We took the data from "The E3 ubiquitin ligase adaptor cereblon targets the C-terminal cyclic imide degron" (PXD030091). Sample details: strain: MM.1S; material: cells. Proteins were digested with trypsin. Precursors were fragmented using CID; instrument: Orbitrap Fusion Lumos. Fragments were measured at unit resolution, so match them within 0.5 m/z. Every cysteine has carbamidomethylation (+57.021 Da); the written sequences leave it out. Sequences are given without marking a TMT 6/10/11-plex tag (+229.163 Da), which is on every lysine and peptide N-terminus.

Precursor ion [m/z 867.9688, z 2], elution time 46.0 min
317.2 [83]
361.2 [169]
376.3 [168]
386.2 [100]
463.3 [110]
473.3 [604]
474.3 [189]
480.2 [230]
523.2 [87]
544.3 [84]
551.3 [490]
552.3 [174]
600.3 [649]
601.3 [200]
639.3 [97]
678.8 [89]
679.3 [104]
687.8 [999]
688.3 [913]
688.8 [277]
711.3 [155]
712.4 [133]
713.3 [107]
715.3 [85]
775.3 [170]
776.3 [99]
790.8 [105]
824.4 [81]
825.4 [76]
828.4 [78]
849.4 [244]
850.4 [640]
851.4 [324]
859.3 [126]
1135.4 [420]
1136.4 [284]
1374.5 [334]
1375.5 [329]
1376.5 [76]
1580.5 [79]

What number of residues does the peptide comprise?
A total of 11 residues.

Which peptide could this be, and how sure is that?
MPPSHQLDHSK
Certainty: 99%

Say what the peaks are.
361.2 -> b(1) | 376.3 -> y(1) | 463.3 -> y(2) | 600.3 -> y(3) | 601.3 -> y(3) 13C | 639.3 -> y(9)++ | 678.8 -> y(10)-H2O++ | 687.8 -> y(10)++ | 715.3 -> y(4) | 828.4 -> y(5) | 1135.4 -> b(8) | 1136.4 -> b(8) 13C | 1374.5 -> y(10) | 1375.5 -> y(10) 13C

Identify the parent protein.
Rho GTPase-activating protein 1 (ARHGAP1, Q07960, Homo sapiens), residues 93 to 103 (shared; other genes: 1).

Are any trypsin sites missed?
There are none.